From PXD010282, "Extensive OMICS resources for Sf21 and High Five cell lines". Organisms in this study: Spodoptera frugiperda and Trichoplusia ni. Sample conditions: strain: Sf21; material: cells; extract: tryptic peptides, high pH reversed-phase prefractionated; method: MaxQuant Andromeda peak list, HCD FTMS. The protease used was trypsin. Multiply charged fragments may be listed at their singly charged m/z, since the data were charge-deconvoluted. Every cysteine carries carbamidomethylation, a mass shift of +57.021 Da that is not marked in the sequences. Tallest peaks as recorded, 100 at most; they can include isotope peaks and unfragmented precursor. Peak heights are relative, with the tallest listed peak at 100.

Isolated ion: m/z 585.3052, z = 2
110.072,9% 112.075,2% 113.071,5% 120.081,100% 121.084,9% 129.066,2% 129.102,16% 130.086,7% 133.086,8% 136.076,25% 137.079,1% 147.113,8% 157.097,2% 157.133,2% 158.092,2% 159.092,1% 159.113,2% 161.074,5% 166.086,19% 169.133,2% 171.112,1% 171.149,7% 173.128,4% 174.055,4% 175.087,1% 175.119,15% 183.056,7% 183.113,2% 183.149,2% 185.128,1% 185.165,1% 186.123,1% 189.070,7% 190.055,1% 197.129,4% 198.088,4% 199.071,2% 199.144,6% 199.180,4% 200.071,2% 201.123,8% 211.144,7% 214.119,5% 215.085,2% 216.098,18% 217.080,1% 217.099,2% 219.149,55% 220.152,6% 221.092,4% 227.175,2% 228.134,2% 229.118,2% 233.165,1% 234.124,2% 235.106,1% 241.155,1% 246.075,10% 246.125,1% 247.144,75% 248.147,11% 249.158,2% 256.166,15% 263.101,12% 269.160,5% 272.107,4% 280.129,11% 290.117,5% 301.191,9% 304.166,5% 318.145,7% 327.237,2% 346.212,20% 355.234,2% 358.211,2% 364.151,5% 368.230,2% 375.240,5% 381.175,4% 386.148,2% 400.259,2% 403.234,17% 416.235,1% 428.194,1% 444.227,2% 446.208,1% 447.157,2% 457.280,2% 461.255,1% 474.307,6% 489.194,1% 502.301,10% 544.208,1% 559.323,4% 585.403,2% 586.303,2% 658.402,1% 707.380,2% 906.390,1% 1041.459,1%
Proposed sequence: VFVVGVGMTNF (98%)
Modifications: none; Elemental formula: C55H84N12O14S; Explained intensity: 65%; Backbone bonds with an ion: 6 of 10; Precursor neutral mass: 1168.596 Da; Peptide ends: one end was not made by the enzyme; Residues whose order the peaks leave open: V1-F2, V4-G5, V6-M8
Ion assignments: 120.081 is imm F, 121.084 is imm F isotope, 129.102 is internal-VG-28, 157.097 is internal-VG, 161.074 is internal-GM-28, 166.086 is y1, 171.149 is internal-VV-28, 189.070 is internal-GM, 198.088 is internal-TN-18, 199.144 is internal-VV, 214.119 is internal-GVG, 216.098 is internal-TN, 217.099 is internal-TN isotope, 219.149 is a2, 220.152 is a2 isotope, 247.144 is b2, 248.147 is b2 isotope, 256.166 is internal-VVG, 263.101 is y2-17, 272.107 is internal-GMT-18, 280.129 is y2, 290.117 is internal-GMT, 346.212 is b3, 355.234 is internal-VVGV, 364.151 is y3-17, 381.175 is y3, 403.234 is internal-FVVG, 474.307 is a5, 502.301 is b5